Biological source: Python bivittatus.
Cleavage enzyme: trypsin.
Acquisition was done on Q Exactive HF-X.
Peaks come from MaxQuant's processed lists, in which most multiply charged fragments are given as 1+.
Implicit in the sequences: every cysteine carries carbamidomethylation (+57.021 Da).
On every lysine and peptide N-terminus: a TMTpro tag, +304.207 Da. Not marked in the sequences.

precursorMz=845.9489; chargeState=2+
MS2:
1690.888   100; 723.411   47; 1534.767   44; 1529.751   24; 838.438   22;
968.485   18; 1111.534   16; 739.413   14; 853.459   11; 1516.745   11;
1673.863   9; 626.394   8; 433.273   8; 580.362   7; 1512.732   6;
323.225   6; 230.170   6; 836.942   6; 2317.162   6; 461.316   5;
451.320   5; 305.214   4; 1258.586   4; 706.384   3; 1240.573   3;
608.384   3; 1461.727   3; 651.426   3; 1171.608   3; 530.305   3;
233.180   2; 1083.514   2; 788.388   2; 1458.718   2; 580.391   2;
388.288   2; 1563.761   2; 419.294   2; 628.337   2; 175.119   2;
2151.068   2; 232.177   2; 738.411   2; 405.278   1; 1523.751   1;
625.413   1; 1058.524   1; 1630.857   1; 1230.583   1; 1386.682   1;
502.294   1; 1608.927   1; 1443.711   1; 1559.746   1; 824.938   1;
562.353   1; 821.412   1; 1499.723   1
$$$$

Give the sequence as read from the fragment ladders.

With a charge of 2+, the precursor at m/z 845.9489 amounts to 1689.883 Da as a neutral molecule.

Beginning at water plus a proton (19.018), read the y ions from the C-terminus:
y1 451.320: +432.302 = K(+304.21)
y2 580.362: +129.042 = E
y(n) 853.459: +273.097 = possibly C(+57.02) + L/I, or S + W
y(n) 968.485: +115.026 = D
y(n) 1083.514: +115.029 = tentatively D
y(n) 1230.583: +147.069 = F
End of the y ladder to MH+: 460.31 = R with the terminal +304.21

With a proton (1.007) as the starting point, the b ladder from the N-terminus reads:
b1 461.316: +460.309 = R with the terminal +304.21
b2 608.384: +147.068 = F
b3 723.411: +115.027 = tentatively D
b4 838.438: +115.027 = D
b(n) 1111.534: +273.096 = possibly C(+57.02) + L/I, or S + W
b(n) 1240.573: +129.039 = E
Mass difference, last b ion to MH+ minus H2O: 432.31 = K(+304.21)

These steps get as far as RF[gap 115.027]D[gap 273.096]EK, leaving the gaps open.

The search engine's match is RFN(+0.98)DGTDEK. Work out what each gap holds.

Gap 115.027 -> N(+0.98) (115.027)
Gap 273.096 -> GTD (273.096)
Calculated mass 1689.882 Da; observed 1689.883 Da.

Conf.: 99%
Peak assignments: tag ion (305.21) | y1 (451.32) | b1 (461.32) | y2-18 (562.35) | y2 (580.36) | a2 (580.39) | b2 (608.38) | b3-17 (706.38) | b3 (723.41) | b4-17 (821.41) | parent-18^2 (836.94) | b4 (838.44) | y5 (853.46) | y6 (968.49) | y7 (1083.51) | b7 (1111.53) | y8 (1230.58) | b8 (1240.57) | parent (1690.89)